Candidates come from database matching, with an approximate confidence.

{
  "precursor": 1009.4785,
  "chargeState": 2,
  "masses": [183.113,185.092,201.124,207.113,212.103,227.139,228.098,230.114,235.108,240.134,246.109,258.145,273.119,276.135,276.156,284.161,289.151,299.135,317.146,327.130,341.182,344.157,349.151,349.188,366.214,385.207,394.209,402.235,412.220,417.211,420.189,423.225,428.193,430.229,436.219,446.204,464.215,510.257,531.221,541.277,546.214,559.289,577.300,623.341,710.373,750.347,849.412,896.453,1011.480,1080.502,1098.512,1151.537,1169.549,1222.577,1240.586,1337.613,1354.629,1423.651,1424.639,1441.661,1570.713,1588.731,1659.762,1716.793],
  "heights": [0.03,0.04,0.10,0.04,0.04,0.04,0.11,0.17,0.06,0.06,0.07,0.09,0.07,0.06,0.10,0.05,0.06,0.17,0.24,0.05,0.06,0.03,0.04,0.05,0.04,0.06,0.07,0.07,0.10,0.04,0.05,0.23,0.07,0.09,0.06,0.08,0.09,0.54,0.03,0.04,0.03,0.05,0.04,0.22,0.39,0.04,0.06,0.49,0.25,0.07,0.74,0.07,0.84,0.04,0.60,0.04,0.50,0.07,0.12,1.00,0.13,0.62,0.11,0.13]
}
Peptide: LSTGAFSNAASDWSLSFEK (confidence 99%)
Mods: none
Chemical formula: C90H132N22O31
Calculated mass: 2016.9429 Da
Precursor mass error: -0.2 ppm
Bond coverage: 16 of 18
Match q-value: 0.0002
From protein: EH domain-containing and endocytosis protein 1 (EDE1, P34216)
Organism: Saccharomyces cerevisiae
Matched peaks:
mz,ion
183.113,b2-H2O
201.124,b2
207.113,internal-FS-CO
212.103,internal-TGA-H2O
228.098,internal-STG-H2O
230.114,internal-TGA
235.108,internal-FS
246.109,internal-STG
258.145,y2-H2O
273.119,internal-SNA
276.135,internal-GAF
276.156,y2
284.161,b3-H2O
317.146,internal-STGA
341.182,b4-H2O
344.157,internal-SNAA
349.151,internal-FSN
402.235,a5
412.220,b5-H2O
420.189,internal-AFSN
423.225,y3
430.229,b5
510.257,y4
559.289,b6-H2O
577.300,b6
623.341,y5
710.373,y6
849.412,b9
896.453,y7
1011.480,y8
1080.502,y9-H2O
1098.512,y9
1151.537,y10-H2O
1169.549,y10
1222.577,y11-H2O
1240.586,y11
1337.613,y12-NH3
1354.629,y12
1423.651,y13-H2O
1424.639,y13-NH3
1441.661,y13
1570.713,y14-H2O
1588.731,y14
1659.762,y15
1716.793,y16

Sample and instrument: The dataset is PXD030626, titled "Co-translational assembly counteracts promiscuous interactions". The sample was prepared from Saccharomyces cerevisiae. Sample details: material: affinity pull-down eluate. Enzymatic digestion was performed using trypsin. Data acquired on Orbitrap Fusion Lumos. Fragment peaks have been charge-reduced to 1+ wherever their charge could be determined.